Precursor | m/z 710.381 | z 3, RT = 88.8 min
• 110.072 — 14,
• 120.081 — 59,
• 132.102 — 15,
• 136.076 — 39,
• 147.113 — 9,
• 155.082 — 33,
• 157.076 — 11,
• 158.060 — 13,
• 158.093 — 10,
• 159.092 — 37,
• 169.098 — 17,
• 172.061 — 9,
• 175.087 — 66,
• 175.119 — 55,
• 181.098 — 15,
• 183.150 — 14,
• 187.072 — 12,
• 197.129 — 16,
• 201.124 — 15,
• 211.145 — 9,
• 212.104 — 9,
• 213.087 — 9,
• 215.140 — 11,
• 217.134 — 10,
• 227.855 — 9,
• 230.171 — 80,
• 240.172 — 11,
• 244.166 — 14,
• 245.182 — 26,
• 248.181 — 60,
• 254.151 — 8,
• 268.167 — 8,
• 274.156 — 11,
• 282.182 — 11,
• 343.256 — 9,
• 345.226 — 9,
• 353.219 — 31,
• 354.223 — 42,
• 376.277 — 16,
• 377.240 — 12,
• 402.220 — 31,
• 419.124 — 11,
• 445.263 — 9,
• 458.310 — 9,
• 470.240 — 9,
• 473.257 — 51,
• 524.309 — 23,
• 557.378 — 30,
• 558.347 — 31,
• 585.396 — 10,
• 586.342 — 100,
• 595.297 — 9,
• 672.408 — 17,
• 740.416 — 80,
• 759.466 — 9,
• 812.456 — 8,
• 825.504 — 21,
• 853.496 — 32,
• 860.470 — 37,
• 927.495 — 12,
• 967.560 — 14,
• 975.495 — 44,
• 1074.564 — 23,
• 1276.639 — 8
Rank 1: (tmt)-GDALPGIW(ox)VDGMDVLAVR
ID confidence: 0.99
Modified residues: a TMT 6/10/11-plex tag on the N-terminus and oxidation on W8
Calculated mass: 2128.1190 Da
Matched intensity: 51%
Cleavages seen: 13 of 17
Precursor neutral mass: 2128.121 Da
Order taken from the database: G1-D2, P5-G6, G11-M12, A16-V17
Ion assignments:
158.093  y1-NH3+
159.092  imm(W)
175.119  y1+
230.171  tag ion
268.167  internal-LPG
282.182  internal-ALP
345.226  y3+
402.220  b2+
419.124  internal-DGMD
445.263  a3+
458.310  y4+
470.240  internal-PGIW(ox)
473.257  b3+
557.378  y5+
558.347  a4+
586.342  b4+
672.408  y6+
740.416  b6+
825.504  a7+
853.496  b7+
860.470  y8+
975.495  y9+
1074.564  y10+
1276.639  y11+

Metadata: Taxonomy: Drosophila melanogaster. Experimental condition: extract: iPOND streptavidin pull-down of EdU-labelled nascent chromatin; multiplexed conditions: EdU pulse and thymidine chase replicates. The proteins had been digested by trypsin. Fragmentation method: HCD.